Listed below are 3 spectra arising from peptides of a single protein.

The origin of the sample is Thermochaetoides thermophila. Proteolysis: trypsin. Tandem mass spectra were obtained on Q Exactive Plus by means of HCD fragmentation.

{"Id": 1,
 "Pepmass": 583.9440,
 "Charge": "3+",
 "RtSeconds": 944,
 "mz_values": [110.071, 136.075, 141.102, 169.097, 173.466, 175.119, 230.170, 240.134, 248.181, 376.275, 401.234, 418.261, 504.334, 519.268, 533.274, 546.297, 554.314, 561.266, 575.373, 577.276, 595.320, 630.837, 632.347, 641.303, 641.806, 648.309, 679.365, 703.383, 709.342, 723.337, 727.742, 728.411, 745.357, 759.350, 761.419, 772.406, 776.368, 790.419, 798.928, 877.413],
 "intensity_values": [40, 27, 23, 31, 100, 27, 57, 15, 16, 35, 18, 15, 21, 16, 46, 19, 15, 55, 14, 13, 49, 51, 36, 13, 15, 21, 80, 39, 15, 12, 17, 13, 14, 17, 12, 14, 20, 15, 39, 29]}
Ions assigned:
* 175.119 = y1 +R
* 519.268 = y4 +ASW
* 648.309 = y5 +E
* 776.368 = y6 +Q
* 877.413 = y7 +T
* 401.234 = b2 +[TMT6plex]-GN
* 561.266 = b3 +C[Carbamidomethyl]
* 745.357 = b5 +PS
* 759.350 = y6-NH3
* 533.274 = a3
* 230.170 = cleaved tag
Putative IDs:
1. [TMT6plex]-GNC[Carbamidomethyl]PSQTQEASWR (confident)

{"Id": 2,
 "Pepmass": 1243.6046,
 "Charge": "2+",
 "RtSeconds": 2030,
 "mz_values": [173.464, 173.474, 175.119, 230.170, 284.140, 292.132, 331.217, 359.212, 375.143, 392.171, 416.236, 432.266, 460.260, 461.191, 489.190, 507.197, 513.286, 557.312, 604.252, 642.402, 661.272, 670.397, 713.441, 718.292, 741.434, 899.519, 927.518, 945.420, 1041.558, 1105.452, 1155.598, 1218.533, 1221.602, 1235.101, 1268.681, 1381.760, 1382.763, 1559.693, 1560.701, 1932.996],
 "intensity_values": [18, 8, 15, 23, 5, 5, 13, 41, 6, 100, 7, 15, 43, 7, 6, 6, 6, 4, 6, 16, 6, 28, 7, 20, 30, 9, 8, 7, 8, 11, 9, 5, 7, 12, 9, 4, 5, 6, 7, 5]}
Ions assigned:
* 175.119 = y1 +R
* 392.171 = y3 +GC[Carbamidomethyl]
* 507.197 = y4 +N[Deamidated]
* 604.252 = y5 +P
* 661.272 = y6 +G
* 718.292 = y7 +G
* 945.420 = y9 +NI
* 1105.452 = y10 +C[Carbamidomethyl]
* 1218.533 = y11 +L
* 1559.693 = y14 +NNL
* 359.212 = b1 +[TMT6plex]-E
* 460.260 = b2 +T
* 557.312 = b3 +P
* 670.397 = b4 +I
* 741.434 = b5 +A
* 927.518 = b6 +W
* 1041.558 = b7 +N
* 1155.598 = b8 +N
* 1268.681 = b9 +L
* 1381.760 = b10 +L
* 375.143 = y3-NH3
* 489.190 = y4-H2O
* 331.217 = a1
* 432.266 = a2
* 642.402 = a4
* 713.441 = a5
* 899.519 = a6
* 1235.101 = prec-NH3++
* 230.170 = cleaved tag
* 1382.763 = b10 isotope
* 1560.701 = y14 isotope
Putative IDs:
1. [TMT6plex]-ETPIAWNNLLC[Carbamidomethyl]NIGGPN[Deamidated]GC[Carbamidomethyl]R (confident)

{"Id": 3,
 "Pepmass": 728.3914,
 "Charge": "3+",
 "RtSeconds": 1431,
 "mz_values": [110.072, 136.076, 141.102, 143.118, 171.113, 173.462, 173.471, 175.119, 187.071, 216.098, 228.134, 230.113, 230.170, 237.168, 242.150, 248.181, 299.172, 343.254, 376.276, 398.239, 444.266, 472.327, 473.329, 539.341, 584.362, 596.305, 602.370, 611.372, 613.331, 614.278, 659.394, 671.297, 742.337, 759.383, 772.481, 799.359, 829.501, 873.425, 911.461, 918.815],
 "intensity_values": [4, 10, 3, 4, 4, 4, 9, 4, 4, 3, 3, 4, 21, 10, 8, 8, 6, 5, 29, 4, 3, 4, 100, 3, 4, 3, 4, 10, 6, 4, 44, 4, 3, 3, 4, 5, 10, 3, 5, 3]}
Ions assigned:
* 376.276 = y1 +K[TMT6plex]
* 473.329 = y2 +P
* 237.168 = y2++
* 602.370 = y3 +E
* 659.394 = y4 +G
* 772.481 = y5 +L
* 829.501 = y6 +G
* 242.150 = b2 +LQ
* 299.172 = b3 +G
* 398.239 = b4 +V
* 613.331 = b6 +TN
* 911.461 = b10
* 584.362 = y3-H2O
* 596.305 = b6-NH3
* 143.118 = internal GL-CO
* 171.113 = internal GL
* 187.071 = internal GE
* 216.098 = internal TN
* 228.134 = internal GGL
* 230.170 = cleaved tag
Putative IDs:
1. LQGVTNPSGGLSDGAGLGEPK[TMT6plex] (confident)

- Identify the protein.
  Glucoamylase (CTHT_0002240, G0RZA2, Chaetomium thermophilum).

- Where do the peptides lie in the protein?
  ETPIAWNNLLCNIGGPNGCR (75-94), LQGVTNPSGGLSDGAGLGEPK (155-175), GNCPSQTQEASWR (655-667).

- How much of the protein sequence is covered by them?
  They account for 54 of the protein's 667 residues (8%).